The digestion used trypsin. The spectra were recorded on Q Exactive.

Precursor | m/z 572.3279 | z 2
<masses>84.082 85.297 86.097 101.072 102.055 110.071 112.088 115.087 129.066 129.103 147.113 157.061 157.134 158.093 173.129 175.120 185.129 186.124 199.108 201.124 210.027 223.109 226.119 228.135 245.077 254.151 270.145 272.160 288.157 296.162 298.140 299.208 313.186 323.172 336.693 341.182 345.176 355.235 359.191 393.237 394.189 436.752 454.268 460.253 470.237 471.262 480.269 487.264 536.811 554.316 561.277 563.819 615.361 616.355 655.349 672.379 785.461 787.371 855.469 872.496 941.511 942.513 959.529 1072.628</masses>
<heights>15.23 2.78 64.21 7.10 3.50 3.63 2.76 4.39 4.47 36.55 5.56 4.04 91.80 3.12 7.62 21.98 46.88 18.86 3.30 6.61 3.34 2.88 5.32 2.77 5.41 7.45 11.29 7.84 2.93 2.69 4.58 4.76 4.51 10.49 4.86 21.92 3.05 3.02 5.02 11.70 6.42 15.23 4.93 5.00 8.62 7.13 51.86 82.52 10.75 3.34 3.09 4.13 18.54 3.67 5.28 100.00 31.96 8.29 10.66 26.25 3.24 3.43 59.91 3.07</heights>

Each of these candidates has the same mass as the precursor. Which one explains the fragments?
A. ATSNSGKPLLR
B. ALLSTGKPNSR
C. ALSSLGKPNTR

C

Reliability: almost certain, 99%
Fragment matches: 84.08 imm(K-17), 86.10 imm(L/I), 112.09 imm(R-17), 157.13 a2, 158.09 y1-17, 173.13 internal LS-28, 175.12 y1, 185.13 b2, 186.12 internal GK, 201.12 internal LS, 254.15 b3-18, 270.15 internal LSS-18, 272.16 b3, 288.16 internal LSS, 299.21 internal LGK, 336.69 y6^2, 341.18 b4-18, 345.18 internal SSLG, 359.19 b4, 393.24 y7^2, 436.75 y8^2, 454.27 b5-18, 470.24 y4-17, 471.26 y9-18^2, 480.27 y9^2, 487.26 y4, 536.81 y10^2, 563.82 prec-17^2, 615.36 y5, 655.35 y6-17, 672.38 y6, 785.46 y7, 855.47 y8-17, 872.50 y8, 941.51 y9-18, 942.51 y9-18 isotope, 959.53 y9